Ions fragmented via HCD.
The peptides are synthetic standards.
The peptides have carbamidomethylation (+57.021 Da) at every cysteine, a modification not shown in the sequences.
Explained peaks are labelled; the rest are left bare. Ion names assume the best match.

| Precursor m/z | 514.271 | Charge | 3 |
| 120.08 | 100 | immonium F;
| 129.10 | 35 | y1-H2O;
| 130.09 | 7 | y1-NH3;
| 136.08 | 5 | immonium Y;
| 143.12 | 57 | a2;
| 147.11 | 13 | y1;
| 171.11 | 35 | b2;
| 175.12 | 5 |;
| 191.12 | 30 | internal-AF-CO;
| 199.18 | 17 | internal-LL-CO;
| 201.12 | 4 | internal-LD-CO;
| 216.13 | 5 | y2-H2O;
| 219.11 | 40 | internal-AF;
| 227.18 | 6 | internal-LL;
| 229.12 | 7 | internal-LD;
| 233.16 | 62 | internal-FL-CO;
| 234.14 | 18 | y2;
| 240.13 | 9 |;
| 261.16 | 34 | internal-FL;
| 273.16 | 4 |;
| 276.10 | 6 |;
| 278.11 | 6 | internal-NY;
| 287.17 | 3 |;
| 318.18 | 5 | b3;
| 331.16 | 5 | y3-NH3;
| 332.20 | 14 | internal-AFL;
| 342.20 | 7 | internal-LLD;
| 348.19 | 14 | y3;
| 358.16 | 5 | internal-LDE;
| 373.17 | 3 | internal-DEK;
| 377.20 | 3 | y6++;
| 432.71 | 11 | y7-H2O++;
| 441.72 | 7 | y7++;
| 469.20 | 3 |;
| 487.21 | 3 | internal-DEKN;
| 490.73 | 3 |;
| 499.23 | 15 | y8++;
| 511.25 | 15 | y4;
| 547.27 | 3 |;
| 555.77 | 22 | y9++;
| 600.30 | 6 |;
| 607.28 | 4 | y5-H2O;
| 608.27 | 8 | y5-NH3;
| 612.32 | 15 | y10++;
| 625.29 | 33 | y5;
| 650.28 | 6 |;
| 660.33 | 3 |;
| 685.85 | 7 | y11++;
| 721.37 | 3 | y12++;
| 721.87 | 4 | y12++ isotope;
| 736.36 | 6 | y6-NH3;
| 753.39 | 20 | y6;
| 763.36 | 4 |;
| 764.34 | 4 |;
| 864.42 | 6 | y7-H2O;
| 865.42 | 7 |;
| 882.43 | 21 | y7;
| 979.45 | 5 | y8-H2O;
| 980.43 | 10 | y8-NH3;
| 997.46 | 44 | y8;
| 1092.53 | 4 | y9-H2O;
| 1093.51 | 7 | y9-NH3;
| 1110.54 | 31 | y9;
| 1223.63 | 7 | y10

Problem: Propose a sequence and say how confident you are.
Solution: VAFLLDEKNYNSK, 0.99

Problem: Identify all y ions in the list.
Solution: y1, y2, y3, y4, y5, y6, y7, y8, y9, y10, y11 and y12.

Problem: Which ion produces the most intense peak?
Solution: m/z 120.08 is assigned as immonium F, that is, the immonium ion of phenylalanine.

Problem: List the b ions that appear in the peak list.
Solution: b2 and b3.